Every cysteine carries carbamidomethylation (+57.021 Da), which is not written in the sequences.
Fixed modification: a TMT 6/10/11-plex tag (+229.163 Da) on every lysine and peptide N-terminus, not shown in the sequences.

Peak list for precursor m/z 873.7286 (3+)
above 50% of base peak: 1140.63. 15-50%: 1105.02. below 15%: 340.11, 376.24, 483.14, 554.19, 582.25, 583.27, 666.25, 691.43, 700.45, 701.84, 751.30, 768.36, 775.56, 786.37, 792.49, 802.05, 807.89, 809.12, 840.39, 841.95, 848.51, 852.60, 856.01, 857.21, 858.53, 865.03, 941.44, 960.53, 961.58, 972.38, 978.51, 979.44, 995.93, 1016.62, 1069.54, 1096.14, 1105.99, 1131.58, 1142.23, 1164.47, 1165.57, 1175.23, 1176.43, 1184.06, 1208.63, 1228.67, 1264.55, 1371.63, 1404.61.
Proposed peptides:
* CFGFVTYSNVEEADAAM[+15.9949]AASPH (90%)
PTMs: oxidation on M17 | Theoretical neutral mass: 2618.1620 Da | Cleavages seen: 7 of 21 | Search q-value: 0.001 | Source protein: Heterogeneous nuclear ribonucleoprotein A0 (HNRNPA0, Q13151) | Position in protein: 49-70 | Measured neutral mass: 2618.164 Da | Order not shown by the fragments: C1-V5, T6-V10, E11-A16, P21-H22
Peak labels:
340.11: y3
840.39: b5
995.93: b16^2
1069.54: b17^2
1105.02: b18^2
1140.63: b19^2
1184.06: b20^2
1404.61: b10

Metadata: The sample was prepared from Homo sapiens. Experimental condition: run type: fraction series; strain: Jurkat; material: cells; health: T-cell acute lymphoblastic leukemia cell line; time: 4 hours; tmt channels: vehicle (DMSO) x3, ALV1 1 µM, ALV2 1 µM; fraction: 6. Digestion: trypsin. Instrument used: Orbitrap Fusion Lumos. Fragmentation used: CID. Fragments were measured at unit resolution, so match them within 0.5 m/z.